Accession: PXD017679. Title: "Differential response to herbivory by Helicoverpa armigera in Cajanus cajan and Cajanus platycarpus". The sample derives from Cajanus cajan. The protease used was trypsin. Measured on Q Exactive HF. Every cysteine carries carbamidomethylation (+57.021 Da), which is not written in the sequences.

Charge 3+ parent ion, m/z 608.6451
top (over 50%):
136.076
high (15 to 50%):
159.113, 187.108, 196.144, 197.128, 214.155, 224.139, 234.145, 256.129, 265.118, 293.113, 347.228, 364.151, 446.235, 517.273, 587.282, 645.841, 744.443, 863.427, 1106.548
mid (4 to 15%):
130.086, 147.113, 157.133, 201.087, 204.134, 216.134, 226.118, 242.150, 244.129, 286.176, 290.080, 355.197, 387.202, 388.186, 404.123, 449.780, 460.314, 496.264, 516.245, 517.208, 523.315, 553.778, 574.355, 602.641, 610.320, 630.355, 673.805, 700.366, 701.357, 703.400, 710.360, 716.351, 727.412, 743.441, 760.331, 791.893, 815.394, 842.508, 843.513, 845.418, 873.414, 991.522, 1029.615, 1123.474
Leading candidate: QLYEALDKCENILSK (firm)
PTMs: only the fixed ones | Chemical formula: C79H130N20O27S | Theoretical neutral mass: 1822.9135 Da | Explained intensity: 65% | Cleavages seen: 13 of 14 | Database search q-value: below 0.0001 | Organism: Cajanus cajan | Order not fixed by the main ion series: Q1-L2
Peak annotations: 136.076 (immonium Y), 234.145 (y2), 863.427 (y7), 293.113 (internal YE), 587.282 (b5-18), 214.155 (a2), 224.139 (b2-18), 1106.548 (y9), 265.118 (internal YE-28), 347.228 (y3), 364.151 (internal YEA), 645.841 (y11^2), 130.086 (y1-17), 147.113 (y1), 516.245 (b4-18), 815.394 (b7-18), 703.400 (y6), 496.264 (y8^2), 574.355 (y5), 991.522 (y8), 553.778 (y9^2), 216.134 (y2-18), 404.123 (internal CEN), 710.360 (y12^2), 791.893 (y13^2), 602.641 (precursor-18^3), 610.320 (y10^2), 700.366 (b6-18), 244.129 (internal DK), 387.202 (b3-18), 517.208 (internal CENI), 388.186 (b3-17), 673.805 (b11-18^2), 290.080 (internal CE), 845.418 (y7-18), 460.314 (y4), 201.087 (internal EA), 242.150 (b2)